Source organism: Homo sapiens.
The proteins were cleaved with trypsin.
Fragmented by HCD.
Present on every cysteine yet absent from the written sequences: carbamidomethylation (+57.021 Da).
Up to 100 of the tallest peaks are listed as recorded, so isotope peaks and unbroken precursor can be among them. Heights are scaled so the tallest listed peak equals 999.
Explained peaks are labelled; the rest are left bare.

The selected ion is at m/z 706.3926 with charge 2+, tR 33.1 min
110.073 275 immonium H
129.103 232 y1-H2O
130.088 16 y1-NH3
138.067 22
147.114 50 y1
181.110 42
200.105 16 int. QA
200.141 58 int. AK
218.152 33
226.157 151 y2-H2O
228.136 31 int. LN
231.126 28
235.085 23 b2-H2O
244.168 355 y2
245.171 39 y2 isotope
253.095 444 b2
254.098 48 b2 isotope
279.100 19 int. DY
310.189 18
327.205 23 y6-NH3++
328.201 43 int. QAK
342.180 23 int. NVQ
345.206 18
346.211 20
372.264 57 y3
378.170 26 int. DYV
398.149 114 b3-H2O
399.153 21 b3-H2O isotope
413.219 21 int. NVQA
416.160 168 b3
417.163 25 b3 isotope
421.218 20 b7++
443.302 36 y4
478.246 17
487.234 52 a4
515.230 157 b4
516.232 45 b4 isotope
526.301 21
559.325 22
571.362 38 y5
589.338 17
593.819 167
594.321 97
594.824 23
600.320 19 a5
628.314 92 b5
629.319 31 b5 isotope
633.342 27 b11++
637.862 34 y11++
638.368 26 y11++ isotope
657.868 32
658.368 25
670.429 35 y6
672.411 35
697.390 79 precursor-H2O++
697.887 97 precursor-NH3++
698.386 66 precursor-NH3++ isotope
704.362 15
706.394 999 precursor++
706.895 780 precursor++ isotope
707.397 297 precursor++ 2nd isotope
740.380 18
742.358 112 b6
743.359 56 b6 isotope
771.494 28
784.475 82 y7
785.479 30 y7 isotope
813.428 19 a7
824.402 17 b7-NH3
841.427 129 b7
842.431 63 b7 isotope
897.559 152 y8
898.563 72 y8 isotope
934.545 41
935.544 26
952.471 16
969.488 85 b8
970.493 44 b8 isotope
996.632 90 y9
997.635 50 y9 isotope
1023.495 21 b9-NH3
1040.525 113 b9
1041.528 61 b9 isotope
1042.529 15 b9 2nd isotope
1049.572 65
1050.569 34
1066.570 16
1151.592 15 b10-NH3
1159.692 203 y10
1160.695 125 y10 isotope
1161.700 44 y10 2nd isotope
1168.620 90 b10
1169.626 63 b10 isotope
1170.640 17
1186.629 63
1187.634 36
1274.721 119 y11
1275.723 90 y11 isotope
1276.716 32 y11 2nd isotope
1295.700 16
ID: HDYVLNVQAKPK
Probability correct: 99%
Chemical formula: C64H102N18O18
Intensity explained: 88%
Bond coverage: 11 of 11
Species: Homo sapiens
Precursor neutral mass: 1410.771 Da
Order taken from the database: none